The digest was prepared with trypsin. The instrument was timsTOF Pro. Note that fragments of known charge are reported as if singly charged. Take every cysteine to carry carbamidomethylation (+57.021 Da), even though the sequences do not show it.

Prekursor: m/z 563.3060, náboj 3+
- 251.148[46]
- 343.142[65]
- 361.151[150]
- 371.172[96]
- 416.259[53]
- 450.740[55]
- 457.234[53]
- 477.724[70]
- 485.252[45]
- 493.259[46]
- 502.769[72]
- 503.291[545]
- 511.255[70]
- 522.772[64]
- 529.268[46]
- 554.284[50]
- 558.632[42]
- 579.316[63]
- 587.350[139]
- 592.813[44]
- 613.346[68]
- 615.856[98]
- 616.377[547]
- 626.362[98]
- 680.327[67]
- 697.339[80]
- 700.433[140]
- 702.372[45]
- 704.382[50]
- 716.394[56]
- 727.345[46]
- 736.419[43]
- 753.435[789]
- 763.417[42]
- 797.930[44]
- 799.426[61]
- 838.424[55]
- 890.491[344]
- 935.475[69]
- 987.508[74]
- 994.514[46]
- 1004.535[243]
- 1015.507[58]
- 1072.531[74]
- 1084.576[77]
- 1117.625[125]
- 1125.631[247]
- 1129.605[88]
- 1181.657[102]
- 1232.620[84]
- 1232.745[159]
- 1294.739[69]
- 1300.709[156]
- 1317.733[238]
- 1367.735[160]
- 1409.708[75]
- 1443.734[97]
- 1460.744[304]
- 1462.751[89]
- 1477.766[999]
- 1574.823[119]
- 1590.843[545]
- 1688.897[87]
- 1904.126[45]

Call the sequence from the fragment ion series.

Converting the precursor at m/z 563.3060 (3+) to neutral mass gives 1686.896 Da.

The y-ion series, read from the C-terminus, with a start of 19.018 (water plus a proton):
y(n) 416.259: +397.241 = unidentified residues
y(n) 503.291: +87.032 = S
y(n) 616.377: +113.086 = L/I
y(n) 753.435: +137.058 = H
y(n) 890.491: +137.056 = H
y(n) 1004.535: +114.044 = N
y(n) 1117.625: +113.090 = L/I
y(n) 1317.733: +200.108 = a gap that could be L/I + S, or T + V
y(n) 1477.766: +160.033 = C(+57.02)
y(n) 1590.843: +113.077 = L/I
Delta (MH+ - last y): 97.06 = P

b-ion ladder, read starting at the N-terminus, from a single proton (1.007):
b(n) 371.172: +370.165 = unidentified residues
b(n) 935.475: +564.303 = unidentified residues
b(n) 1072.531: +137.056 = H

Putting the steps together: PLC<200.108>LNHHLS<397.241>. This is not a full sequence. Each L may be isoleucine.

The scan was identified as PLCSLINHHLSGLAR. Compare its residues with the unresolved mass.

Gap 200.108 -> SL (200.116)
Gap 397.241 -> GLAR (397.244)
The peptide's calculated mass is 1686.899 Da.

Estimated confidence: high, 99%
Peak assignments: 1477.766 is y(13); 753.435 is y(7); 616.377 is y(6); 1590.843 is y(14); 503.291 is y(5); 890.491 is y(8); 1460.744 is y(13)-NH3; 1004.535 is y(9); 1317.733 is y(12); 1300.709 is y(12)-NH3; 361.151 is int. LCS; 1117.625 is y(10); 615.856 is y(11)++; 371.172 is b(3); 987.508 is y(9)-NH3; 1072.531 is b(9); 502.769 is y(9)++; 935.475 is b(8); 343.142 is int. LCS-H2O; 416.259 is y(4); 493.259 is y(13)+++; 251.148 is int. HL